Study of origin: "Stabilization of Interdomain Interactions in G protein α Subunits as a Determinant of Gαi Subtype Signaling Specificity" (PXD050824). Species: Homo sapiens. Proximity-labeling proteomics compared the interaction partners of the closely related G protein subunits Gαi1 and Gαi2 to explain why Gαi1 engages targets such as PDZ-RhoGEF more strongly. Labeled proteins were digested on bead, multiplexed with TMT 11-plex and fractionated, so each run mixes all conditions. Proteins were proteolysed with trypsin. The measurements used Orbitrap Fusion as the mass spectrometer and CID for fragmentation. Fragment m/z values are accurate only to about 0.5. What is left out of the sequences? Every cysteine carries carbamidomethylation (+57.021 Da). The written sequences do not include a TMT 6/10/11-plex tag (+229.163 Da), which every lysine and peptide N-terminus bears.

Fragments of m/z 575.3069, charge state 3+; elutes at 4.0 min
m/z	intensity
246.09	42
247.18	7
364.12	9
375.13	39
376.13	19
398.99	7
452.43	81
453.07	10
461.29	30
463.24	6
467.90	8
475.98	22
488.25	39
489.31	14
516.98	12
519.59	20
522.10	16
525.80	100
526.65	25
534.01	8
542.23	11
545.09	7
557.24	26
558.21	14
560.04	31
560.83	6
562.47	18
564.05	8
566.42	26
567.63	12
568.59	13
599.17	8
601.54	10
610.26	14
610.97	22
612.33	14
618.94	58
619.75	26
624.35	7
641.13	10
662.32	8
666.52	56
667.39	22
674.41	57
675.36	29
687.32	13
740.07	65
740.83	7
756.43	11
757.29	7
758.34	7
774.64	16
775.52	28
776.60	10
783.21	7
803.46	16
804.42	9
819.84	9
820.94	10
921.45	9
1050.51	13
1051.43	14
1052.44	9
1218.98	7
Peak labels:
ion	m/z
y2 +AR	246.09
y3 +E	375.13
y4 +L	488.25
y6 +VS	674.41
y7 +E	803.46
y8^2 +F	475.98
y9^2 +S	519.59
b5	687.32
b7 +SF	921.45
b7^2	461.29
b8 +E	1050.51
b8^2	525.80
b10^2 +VS	618.94
b12^2 +LE	740.07
b13^2 +A	775.52
y5-18	557.24
b6-18	756.43
b7-18^2	452.43
b8-18^2	516.98
b9-18^2	566.42
b11-18^2	666.52
y4 isotope	489.31
y7 isotope	804.42
First choice: IGDTASFEVSLEAR
Estimated probability: 0.99
Other contenders: none
PTMs: only the fixed ones
Backbone bonds with an ion: 8 of 13
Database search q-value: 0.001
Protein: Integrin beta-5 (ITGB5, P18084)
Position in protein: 418-431
Precursor neutral mass: 1722.899 Da
Order not fixed by the main ion series: I1-A5, V9-S10